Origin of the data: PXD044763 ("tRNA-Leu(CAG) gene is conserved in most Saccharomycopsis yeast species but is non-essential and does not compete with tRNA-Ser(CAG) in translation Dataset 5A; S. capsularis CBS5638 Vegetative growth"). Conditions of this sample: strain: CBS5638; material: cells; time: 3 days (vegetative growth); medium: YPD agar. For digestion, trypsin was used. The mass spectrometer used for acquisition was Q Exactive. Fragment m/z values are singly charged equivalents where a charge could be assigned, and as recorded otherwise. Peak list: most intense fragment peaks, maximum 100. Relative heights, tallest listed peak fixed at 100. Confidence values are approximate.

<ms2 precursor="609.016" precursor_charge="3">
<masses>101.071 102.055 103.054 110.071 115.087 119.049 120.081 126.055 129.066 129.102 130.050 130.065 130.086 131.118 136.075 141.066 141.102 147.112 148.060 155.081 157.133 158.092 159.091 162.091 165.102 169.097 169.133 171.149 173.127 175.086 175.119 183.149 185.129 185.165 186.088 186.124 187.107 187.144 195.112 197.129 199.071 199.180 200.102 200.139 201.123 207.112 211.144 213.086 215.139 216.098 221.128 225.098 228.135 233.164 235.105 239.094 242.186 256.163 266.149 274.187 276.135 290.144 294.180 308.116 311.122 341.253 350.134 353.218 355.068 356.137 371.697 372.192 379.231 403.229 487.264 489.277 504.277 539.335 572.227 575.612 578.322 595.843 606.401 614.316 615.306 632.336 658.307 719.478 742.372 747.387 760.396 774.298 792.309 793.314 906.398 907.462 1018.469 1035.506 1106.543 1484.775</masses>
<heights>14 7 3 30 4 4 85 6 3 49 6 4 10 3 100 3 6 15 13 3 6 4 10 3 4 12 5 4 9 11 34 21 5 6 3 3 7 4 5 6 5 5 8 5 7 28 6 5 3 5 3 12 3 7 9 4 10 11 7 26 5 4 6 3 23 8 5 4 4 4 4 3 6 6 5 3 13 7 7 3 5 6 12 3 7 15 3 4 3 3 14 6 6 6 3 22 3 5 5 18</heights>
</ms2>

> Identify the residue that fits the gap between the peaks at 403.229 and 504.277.
The gap is 101.048, which matches threonine (T), residue mass 101.048.

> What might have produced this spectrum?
{"LKVPPAIAQFQQTLDR": 0.99}

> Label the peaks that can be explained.
y1	175.119
y2	290.144
y3	403.229
y4	504.277
y5	632.336
y6	760.396
y7	907.462
y8	1035.506
y9	1106.543
y13	1484.775
b2	242.186
b3	341.253
b6	606.401
b7	719.478
y1-17	158.092
y5-18	614.316
y5-17	615.306
y6-18	742.372
y6-18^2	371.697
y6-17^2	372.192
b4-17^2	211.144
int AIA	256.163
int PPA	266.149
int VPP	294.180
int PAIA	353.218
int PPAI	379.231
imm. Q	101.071
imm. F	120.081

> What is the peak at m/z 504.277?
Identity of m/z 504.277: y4 - the last 4 residues (TLDR), charge 1+.

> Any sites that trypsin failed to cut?
1 missed, following K2.

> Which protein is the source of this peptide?
60S ribosomal protein L8 (DASC09_023730, A0AAV5QJU0, Saccharomycopsis crataegensis), residues 70 to 85.

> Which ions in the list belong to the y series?
y1, y2, y3, y4, y5, y6, y7, y8, y9 and y13.